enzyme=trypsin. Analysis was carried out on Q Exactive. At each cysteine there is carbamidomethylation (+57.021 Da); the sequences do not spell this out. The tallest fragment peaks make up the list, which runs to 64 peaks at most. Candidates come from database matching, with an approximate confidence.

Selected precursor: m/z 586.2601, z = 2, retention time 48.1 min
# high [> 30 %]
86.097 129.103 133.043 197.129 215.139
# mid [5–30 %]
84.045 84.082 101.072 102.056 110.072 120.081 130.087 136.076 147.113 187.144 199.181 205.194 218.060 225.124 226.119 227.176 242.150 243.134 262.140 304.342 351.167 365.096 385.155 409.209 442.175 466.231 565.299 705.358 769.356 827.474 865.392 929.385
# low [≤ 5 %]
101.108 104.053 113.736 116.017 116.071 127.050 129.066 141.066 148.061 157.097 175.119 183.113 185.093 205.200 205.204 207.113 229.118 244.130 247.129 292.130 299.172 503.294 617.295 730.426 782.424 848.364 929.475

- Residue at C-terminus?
  K (lysine).

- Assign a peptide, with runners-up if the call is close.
  ELCGM(+15.99)VGFDK, probability 99%

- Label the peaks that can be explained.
  84.045 immonium E-H2O; 84.082 immonium K-NH3; 86.097 immonium L/I; 101.108 immonium K; 102.056 a1+; 104.053 immonium M; 120.081 immonium F; 129.103 y1-H2O+; 130.087 y1-NH3+; 133.043 immonium C(cam); 147.113 y1+; 157.097 internal-VG; 215.139 a2+; 218.060 internal-CG; 225.124 b2-H2O+; 243.134 b2+; 244.130 y2-H2O+; 262.140 y2+; 365.096 internal-CGM(+15.99); 385.155 b3-H2O+; 409.209 y3+; 442.175 b4-H2O+; 466.231 y4+; 565.299 y5+; 705.358 y7-CH4SO+; 769.356 y7+; 865.392 y8-CH4SO+; 929.385 y8+